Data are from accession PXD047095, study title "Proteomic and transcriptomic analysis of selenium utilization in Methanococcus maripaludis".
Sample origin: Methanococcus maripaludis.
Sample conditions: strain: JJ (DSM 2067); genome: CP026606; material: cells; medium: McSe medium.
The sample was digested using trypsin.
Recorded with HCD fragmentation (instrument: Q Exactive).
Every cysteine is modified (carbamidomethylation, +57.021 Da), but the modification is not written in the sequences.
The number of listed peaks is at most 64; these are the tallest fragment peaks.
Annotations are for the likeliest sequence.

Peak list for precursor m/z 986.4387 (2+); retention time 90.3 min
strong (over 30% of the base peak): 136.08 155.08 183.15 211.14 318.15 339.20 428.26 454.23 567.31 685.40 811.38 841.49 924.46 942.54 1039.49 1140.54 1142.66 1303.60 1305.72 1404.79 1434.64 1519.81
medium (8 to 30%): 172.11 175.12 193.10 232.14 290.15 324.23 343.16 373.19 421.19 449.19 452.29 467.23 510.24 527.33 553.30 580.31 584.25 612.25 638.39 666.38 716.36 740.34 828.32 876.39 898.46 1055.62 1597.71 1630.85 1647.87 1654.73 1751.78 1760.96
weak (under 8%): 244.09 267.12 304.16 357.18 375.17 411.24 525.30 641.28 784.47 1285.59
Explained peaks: 175.12 [y1 +R], 304.16 [y2 +E], 467.23 [y3 +Y], 580.31 [y4 +L], 740.34 [y5 +C], 811.38 [y6 +A], 924.46 [y7 +L], 1039.49 [y8 +D], 1140.54 [y9 +T], 1303.60 [y10 +Y], 1434.64 [y11 +M], 1597.71 [y12 +Y], 1654.73 [y13 +G], 1751.78 [y14 +P], 876.39 [y14++], 318.15 [b3 +GYP], 375.17 [b4 +G], 1285.59 [y10-H2O], 193.10 [a2], 290.15 [a3], 449.19 [int PGYM], 612.25 [int PGYMY], 136.08 [Y immonium]
Candidate peptides:
1. GYPGYMYTDLACLYER: 99%
Mods: only the fixed ones
Elemental formula: C89H126N20O27S2
Theoretical neutral mass: 1970.8543 Da
Precursor mass error: +4.3 ppm
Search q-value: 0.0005
Source protein: A-type ATP synthase subunit B (atpB, Q6LYE6)
Location: 277-292
Looks chimeric with: LPIQDVYSITGVGTVPVGR (2+), giving 211.14 [b2], 232.14 [y2], 324.23 [b3], 428.26 [y4], 452.29 [b4], 527.33 [y5], 567.31 [b5], 666.38 [b6], 685.40 [y7], 784.47 [y8], 841.49 [y9], 942.54 [y10], 1055.62 [y11], 1142.66 [y12], 1305.72 [y13], 1404.79 [y14], 1519.81 [y15], 1647.87 [y16], 1760.96 [y17]